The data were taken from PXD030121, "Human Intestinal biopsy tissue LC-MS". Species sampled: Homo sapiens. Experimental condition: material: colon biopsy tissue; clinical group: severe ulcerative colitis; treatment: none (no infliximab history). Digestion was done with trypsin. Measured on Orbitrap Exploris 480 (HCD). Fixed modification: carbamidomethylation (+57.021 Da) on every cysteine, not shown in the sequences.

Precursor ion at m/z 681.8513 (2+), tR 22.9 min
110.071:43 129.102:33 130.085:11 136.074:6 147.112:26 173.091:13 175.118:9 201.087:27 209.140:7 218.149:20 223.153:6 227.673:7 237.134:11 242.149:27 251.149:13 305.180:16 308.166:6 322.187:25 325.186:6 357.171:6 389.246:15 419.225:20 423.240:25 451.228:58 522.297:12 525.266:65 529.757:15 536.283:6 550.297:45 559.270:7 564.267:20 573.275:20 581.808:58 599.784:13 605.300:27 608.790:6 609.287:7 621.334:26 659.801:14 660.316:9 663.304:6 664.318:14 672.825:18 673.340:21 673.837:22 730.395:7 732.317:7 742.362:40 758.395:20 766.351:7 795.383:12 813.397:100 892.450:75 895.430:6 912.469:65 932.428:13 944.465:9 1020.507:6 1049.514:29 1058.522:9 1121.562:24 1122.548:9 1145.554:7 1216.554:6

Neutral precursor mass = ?
1361.688 Da, found by subtracting 1.00728 from the m/z and multiplying the difference by 2.

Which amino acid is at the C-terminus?
Lysine [K].

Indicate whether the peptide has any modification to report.
Negative.

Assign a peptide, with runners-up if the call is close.
AELHVAHWNSAK, 99%

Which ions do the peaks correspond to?
147.11 is y1; 218.15 is y2; 305.18 is y3; 419.23 is y4; 605.30 is y5; 742.36 is y6; 813.40 is y7; 912.47 is y8; 1049.51 is y9; 525.27 is y9²⁺; 581.81 is y10²⁺; 201.09 is b2; 451.23 is b4; 550.30 is b5; 621.33 is b6; 758.40 is b7; 944.47 is b8; 1058.52 is b9; 529.76 is b9²⁺; 1145.55 is b10; 573.28 is b10²⁺; 608.79 is b11²⁺; 129.10 is y1-H2O; 130.09 is y1-NH3; 795.38 is y7-H2O; 895.43 is y8-NH3; 564.27 is b10-H2O²⁺; 599.78 is b11-H2O²⁺; 173.09 is a2; 730.40 is a7; 673.34 is precursor-NH3²⁺; 209.14 is internal HV-CO; 223.15 is internal LH-CO; 237.13 is internal HV; 251.15 is internal LH; 110.07 is imm. H; 609.29 is b11²⁺+i; 673.84 is precursor-NH3²⁺+i